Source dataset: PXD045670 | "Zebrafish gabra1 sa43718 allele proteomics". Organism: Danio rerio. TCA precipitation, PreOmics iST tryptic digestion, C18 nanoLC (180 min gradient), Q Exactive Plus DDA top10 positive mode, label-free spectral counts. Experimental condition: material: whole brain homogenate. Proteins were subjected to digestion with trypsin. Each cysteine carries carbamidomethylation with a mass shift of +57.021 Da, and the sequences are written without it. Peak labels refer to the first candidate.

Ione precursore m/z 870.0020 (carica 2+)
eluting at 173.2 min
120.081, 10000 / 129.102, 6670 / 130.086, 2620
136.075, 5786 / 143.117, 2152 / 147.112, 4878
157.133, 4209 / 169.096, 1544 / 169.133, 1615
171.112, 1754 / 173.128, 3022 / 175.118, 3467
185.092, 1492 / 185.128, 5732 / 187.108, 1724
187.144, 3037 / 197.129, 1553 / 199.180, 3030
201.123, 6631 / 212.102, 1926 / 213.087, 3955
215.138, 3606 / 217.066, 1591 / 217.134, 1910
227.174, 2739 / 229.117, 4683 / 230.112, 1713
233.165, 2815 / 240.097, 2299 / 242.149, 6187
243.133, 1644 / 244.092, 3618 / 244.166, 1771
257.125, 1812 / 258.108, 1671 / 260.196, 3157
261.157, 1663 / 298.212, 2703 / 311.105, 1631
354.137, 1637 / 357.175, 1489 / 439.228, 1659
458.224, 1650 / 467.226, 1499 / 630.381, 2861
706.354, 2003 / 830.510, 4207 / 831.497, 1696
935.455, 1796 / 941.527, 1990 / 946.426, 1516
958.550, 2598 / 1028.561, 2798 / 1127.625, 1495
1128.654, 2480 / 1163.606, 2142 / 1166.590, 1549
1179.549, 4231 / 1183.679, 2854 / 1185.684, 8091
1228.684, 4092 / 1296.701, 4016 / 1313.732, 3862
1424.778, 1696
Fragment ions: 147.11 is y1 +K, 260.20 is y2 +I, 630.38 is y5 +EQL, 830.51 is y7 +SI, 958.55 is y8 +Q, 1128.65 is y10 +GL, 1185.68 is y11 +G, 1313.73 is y12 +Q, 185.13 is b2 +AL, 298.21 is b3 +I, 129.10 is y1-H2O, 130.09 is y1-NH3, 941.53 is y8-NH3, 1296.70 is y12-NH3, 1424.78 is y13-NH3, 157.13 is a2, 458.22 is internal-QSIE
Ranking:
  ALIQQGGLQSIEQLIK (prob. 0.90)
Modified residues: none; Calculated mass: 1737.9989 Da; Mass error: -5.4 ppm; Backbone bonds with an ion: 10 of 15; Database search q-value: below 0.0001; Protein: Programmed cell death 6-interacting protein (pdcd6ip, A0A8M2B6D5); Species: Danio rerio; Precursor neutral mass: 1737.989 Da; Residues whose order the peaks leave open: A1-L2, G7-L8, S10-I11, E12-L14